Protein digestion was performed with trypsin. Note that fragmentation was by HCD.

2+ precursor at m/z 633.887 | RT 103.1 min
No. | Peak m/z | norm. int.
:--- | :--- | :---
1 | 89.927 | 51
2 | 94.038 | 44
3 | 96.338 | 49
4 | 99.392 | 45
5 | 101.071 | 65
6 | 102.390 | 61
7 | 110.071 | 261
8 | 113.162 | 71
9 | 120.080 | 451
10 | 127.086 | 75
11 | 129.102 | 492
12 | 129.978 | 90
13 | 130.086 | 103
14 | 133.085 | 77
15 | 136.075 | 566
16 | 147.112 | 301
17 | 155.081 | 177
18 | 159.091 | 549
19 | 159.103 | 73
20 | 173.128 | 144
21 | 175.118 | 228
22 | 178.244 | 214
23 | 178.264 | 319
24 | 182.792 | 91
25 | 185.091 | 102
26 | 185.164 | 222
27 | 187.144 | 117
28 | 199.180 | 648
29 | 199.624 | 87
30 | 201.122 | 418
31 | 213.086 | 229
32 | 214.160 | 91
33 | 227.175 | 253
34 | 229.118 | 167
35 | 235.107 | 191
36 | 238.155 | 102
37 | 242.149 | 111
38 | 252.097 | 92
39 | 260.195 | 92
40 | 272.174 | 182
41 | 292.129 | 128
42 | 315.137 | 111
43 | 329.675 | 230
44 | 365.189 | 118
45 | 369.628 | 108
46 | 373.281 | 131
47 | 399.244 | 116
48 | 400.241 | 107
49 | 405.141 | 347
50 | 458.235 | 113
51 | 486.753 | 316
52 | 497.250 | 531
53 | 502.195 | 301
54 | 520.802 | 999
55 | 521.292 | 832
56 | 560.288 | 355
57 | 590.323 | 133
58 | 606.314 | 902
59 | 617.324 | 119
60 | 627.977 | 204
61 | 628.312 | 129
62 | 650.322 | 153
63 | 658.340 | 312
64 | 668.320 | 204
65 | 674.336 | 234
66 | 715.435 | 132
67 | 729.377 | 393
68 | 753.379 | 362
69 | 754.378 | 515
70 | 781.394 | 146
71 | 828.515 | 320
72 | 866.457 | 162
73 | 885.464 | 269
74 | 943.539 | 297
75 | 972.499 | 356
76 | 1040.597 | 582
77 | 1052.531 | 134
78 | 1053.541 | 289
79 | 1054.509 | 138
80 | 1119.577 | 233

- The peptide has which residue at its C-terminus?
  K, lysine.

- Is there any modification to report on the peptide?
  No, there is none to report.

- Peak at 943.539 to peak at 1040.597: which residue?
  Delta = 97.058; match: proline (P) (residue mass 97.053).

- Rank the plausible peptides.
  ILPDLNLDIIK (99%)

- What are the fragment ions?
  147.112 = y1, 260.195 = y2, 373.281 = y3, 715.435 = y6, 828.515 = y7, 943.539 = y8, 1040.597 = y9, 520.802 = y9^2, 227.175 = b2, 129.102 = y1-H2O, 130.086 = y1-NH3, 199.180 = a2, 668.320 = int PDLNLD

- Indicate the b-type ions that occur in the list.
  b2.

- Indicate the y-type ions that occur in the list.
  y1, y2, y3, y6, y7, y8 and y9.